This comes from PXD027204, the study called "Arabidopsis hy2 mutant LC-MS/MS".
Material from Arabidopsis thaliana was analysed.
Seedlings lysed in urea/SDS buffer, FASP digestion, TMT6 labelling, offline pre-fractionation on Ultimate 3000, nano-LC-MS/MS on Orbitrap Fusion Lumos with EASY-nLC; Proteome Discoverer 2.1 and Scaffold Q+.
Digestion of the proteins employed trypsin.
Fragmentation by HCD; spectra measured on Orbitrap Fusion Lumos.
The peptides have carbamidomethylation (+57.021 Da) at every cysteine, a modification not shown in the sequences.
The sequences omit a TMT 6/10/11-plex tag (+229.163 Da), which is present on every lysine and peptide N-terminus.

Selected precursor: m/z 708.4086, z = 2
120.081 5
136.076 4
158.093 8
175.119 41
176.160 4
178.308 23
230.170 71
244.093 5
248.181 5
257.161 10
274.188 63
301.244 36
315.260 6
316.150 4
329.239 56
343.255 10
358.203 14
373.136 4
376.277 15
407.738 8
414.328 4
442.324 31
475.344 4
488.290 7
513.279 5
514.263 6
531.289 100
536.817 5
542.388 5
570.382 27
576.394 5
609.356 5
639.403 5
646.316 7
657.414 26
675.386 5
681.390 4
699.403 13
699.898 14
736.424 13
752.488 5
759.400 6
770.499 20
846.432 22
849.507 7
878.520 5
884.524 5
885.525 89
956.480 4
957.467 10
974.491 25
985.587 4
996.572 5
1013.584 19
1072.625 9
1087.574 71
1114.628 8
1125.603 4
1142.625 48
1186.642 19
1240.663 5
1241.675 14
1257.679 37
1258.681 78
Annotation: y1 175.119, y2 274.188, y4 531.289, y5 646.316, y6 759.400, y7 846.432, y8 974.491, y9 1087.574, b1 329.239, b2 442.324, b3 570.382, b4 657.414, b5 770.499, b6 885.525, b7 1013.584, b8 1142.625, y1-NH3 158.093, y2-NH3 257.161, y4-H2O 513.279, y4-NH3 514.263, y8-H2O 956.480, y8-NH3 957.467, b4-H2O 639.403, b5-H2O 752.488, b8-NH3 1125.603, a1 301.244, a2 414.328, a3 542.388, a7 985.587, a8 1114.628, precursor-H2O^2 699.403, precursor-NH3^2 699.898, int. DQ 244.093, int. SLD 316.150, int. DQE 373.136, intact tag 230.170
Assignment: VLQSLDQEVR
Est. probability: 99%
Chemical formula: C58[13C]4H107N16[15N]O20; Calculated mass: 1414.7983 Da; Mass error: +3.1 ppm; Backbone bonds with an ion: 9 of 9; Measured neutral mass: 1414.803 Da; Stretches of unproven order: none